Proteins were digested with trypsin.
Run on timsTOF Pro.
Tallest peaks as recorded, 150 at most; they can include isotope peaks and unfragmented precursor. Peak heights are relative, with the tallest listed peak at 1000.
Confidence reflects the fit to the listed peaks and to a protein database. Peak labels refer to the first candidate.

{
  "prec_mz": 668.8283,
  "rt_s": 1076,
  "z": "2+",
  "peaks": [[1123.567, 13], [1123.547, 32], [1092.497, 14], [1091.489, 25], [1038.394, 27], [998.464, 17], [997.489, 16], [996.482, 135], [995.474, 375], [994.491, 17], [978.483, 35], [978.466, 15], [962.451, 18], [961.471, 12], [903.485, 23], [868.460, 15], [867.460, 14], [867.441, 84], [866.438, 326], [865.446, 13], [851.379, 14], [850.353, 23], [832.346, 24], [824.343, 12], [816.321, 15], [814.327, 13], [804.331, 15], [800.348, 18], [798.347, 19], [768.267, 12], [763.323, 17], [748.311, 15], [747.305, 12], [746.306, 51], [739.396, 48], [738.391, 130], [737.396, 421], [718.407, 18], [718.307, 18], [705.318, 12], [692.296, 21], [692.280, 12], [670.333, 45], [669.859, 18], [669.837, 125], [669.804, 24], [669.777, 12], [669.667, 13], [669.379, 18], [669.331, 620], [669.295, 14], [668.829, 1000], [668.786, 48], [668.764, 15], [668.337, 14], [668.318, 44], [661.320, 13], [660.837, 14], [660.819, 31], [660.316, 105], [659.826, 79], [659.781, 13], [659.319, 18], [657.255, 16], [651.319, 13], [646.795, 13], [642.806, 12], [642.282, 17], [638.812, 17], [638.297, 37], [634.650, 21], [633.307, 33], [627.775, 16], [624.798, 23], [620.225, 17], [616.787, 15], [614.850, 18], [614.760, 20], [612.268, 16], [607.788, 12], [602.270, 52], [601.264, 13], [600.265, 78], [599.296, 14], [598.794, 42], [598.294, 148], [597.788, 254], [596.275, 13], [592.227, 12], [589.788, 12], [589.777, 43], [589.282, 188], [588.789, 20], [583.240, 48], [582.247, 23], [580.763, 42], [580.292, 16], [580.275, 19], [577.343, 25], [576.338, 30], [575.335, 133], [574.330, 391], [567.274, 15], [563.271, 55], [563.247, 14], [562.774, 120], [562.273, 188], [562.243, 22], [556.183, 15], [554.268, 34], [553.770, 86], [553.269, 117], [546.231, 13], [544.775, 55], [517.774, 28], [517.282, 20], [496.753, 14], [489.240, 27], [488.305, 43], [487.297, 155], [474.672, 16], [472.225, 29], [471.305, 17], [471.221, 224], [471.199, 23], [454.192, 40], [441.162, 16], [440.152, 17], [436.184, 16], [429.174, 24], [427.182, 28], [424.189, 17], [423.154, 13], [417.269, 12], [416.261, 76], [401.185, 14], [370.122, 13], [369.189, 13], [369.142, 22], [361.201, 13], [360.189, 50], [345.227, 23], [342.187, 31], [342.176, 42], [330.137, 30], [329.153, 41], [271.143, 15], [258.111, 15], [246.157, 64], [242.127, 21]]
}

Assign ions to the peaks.
y2 = 246.157, b4 = 342.176, y3 = 345.227, y7-H2O^2 = 360.189, y4 = 416.261, b5-NH3 = 454.192, b5 = 471.221, b5+i = 472.225, y5 = 487.297, y9-H2O^2 = 489.240, y10-H2O^2 = 553.269, y10-H2O^2+i = 553.770, y10-H2O^2+2i = 554.268, y10^2 = 562.273, y10^2+i = 562.774, y10^2+2i = 563.271, y6 = 574.330, y6+i = 575.335, y6+2i = 576.338, b6-H2O = 582.247, b6-NH3 = 583.240, y11-H2O^2 = 588.789, y11-NH3^2 = 589.282, y11-NH3^2+i = 589.788, y11^2 = 597.788, y11^2+i = 598.294, y11^2+2i = 598.794, y11^2+3i = 599.296, b6 = 600.265, b6+i = 601.264, y12-NH3^2 = 624.798, y12^2 = 633.307, parent-H2O^2 = 659.826, parent-NH3^2 = 660.316, parent-NH3^2+i = 660.819, parent-NH3^2+2i = 661.320, parent^2 = 668.829, parent^2+i = 669.331, y7 = 737.396, b7-NH3 = 746.306, b7-NH3+i = 747.305, b7 = 763.323, b8-H2O = 832.346, b8 = 850.353, y8 = 866.438, y8+i = 867.441, y9-NH3 = 978.466, y9 = 995.474, y9+i = 996.482, y9+2i = 997.489, b11 = 1091.489, b11+i = 1092.497, y10 = 1123.547

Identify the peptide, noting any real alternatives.
AAAQEQ(+0.98)YSAAVAR
Chance of being right: 99%
Lower-ranked matches: n/a